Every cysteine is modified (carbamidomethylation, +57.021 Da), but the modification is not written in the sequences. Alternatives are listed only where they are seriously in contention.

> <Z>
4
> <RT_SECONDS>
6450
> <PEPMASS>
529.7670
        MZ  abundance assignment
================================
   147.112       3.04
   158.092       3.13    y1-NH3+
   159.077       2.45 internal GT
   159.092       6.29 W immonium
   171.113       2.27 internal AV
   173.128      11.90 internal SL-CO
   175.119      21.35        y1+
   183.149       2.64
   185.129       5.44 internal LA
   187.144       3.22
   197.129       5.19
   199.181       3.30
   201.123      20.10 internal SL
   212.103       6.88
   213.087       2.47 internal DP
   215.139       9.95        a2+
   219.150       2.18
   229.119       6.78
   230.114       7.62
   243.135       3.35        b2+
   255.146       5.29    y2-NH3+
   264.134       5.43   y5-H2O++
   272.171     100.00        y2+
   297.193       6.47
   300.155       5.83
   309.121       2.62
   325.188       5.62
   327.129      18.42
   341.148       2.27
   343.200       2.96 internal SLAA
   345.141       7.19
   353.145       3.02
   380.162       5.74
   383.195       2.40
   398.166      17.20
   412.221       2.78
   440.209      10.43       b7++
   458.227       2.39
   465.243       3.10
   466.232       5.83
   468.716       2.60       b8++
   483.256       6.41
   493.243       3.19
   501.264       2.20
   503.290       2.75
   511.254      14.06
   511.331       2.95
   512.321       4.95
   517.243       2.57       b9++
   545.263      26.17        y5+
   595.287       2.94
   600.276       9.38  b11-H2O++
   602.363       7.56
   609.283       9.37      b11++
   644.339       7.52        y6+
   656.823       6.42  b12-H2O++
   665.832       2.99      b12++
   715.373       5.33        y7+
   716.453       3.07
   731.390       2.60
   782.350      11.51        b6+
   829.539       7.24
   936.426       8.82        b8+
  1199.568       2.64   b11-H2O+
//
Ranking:
#1 IETDHWPGPPSLAAVGTDPR [0.99]
Mods: none
Monoisotopic mass: 2115.0385 Da
Precursor error: +0.2 ppm
Explained intensity: 62%
Cleavages seen: 12 of 19
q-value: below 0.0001
Species: Mus musculus

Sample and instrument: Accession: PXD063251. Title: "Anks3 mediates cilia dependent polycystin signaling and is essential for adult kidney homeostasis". Taxon: Mus musculus. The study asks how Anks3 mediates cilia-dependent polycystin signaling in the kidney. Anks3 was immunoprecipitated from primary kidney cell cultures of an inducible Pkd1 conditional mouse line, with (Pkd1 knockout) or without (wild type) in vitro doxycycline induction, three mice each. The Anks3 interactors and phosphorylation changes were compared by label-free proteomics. Sample conditions: strain: Pkd1 flox/flox; Pax8rtTA; TetOCre; material: primary kidney cell culture; extract: anti-Anks3 immunoprecipitate, 75 kDa gel band. The protease used was trypsin. MS used: Q Exactive Plus.